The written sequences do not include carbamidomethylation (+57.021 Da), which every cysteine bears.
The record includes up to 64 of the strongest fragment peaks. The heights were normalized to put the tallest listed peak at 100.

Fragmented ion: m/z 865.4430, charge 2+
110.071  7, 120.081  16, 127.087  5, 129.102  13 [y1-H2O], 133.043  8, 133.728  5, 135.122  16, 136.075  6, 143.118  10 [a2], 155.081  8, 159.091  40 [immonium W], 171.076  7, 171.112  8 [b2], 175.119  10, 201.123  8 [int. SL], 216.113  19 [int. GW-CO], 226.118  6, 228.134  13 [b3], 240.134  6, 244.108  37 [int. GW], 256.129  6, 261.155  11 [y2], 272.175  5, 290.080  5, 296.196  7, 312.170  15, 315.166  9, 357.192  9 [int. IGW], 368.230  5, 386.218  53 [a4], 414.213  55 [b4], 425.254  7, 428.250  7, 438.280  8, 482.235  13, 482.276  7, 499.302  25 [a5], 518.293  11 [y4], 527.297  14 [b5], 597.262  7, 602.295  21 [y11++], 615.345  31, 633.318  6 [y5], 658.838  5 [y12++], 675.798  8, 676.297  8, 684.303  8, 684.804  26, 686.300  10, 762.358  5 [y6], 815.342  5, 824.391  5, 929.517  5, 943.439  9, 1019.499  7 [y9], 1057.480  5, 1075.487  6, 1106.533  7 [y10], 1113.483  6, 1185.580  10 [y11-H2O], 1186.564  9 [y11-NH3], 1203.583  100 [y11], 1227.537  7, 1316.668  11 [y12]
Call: GIGWIPSGSLEDEKNK - confident
PTMs: none
Mass error: +1.8 ppm
Cleavages seen: 10 of 15
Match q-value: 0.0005
Protein: Nebulin (Neb, A0A571BF58)
Species: Mus musculus
Stretches of unproven order: G1-I2, G8-L10, E13-K14, N15-K16

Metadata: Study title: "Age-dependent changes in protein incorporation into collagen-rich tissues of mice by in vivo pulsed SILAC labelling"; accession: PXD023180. The specimen is from Mus musculus. Recorded for this sample: treatment: pulsed SILAC heavy lysine diet. The enzyme used for digestion was trypsin. Peptide fragmentation: HCD.